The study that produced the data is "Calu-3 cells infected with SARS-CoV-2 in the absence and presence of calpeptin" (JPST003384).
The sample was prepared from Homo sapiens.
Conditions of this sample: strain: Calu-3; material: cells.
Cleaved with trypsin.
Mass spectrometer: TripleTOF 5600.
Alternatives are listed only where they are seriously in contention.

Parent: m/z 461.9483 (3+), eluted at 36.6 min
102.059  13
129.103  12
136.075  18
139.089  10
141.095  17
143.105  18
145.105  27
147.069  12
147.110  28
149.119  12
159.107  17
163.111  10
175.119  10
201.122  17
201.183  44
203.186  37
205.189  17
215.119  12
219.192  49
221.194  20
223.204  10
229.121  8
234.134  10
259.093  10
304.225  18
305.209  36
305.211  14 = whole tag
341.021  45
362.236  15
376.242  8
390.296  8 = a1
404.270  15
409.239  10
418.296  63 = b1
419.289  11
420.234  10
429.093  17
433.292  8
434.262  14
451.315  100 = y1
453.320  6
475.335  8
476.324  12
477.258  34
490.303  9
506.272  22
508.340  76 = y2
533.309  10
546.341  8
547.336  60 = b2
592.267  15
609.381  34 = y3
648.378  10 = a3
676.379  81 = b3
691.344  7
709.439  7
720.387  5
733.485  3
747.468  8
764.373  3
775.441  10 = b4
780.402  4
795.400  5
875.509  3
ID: [iTRAQ8plex]-LEEVTGK[iTRAQ8plex]
Confidence: secure, 98%
Lower-ranked matches: none
Formula: C47[13C]14H106N14[15N]2O19
Cleavages seen: 6 of 6
Organism: Homo sapiens
Order not shown by the fragments: none